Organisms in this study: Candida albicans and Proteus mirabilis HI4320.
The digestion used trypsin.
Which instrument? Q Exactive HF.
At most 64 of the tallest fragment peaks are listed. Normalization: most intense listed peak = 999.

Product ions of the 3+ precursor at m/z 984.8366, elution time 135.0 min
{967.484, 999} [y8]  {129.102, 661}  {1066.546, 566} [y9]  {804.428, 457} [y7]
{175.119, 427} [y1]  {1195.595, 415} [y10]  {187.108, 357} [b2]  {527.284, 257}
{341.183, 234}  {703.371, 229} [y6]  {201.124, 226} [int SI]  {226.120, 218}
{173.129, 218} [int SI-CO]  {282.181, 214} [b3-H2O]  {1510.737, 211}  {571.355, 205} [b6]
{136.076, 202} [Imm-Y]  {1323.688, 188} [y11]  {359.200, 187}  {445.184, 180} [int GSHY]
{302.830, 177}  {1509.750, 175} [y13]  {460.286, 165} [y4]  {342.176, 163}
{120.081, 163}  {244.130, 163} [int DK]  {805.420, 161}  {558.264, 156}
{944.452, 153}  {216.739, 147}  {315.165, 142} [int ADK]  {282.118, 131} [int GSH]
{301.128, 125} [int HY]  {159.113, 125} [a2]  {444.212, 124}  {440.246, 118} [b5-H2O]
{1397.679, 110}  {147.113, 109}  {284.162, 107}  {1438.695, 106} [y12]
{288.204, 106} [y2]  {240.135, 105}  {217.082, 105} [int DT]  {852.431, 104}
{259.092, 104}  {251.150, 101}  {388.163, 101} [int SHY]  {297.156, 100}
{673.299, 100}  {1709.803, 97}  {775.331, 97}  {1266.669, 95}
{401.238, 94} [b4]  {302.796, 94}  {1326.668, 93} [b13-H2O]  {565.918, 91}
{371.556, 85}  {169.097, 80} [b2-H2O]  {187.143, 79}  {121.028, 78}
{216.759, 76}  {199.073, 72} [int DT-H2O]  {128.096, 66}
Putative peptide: VSITGLGSHYIDTVADKEVYTNETALR (prob. 99%)
PTMs: none
Share of listed intensity explained: 58%
Protein: Putative glucose-6-phosphate 1-epimerase (PMI1505, B4EXT8)
Taxon: Proteus mirabilis
Precursor neutral mass: 2951.488 Da
Residues the ladder does not order: V1-S2, I3-T4, G5-L6, G7-V14, N22-E23, T24-A25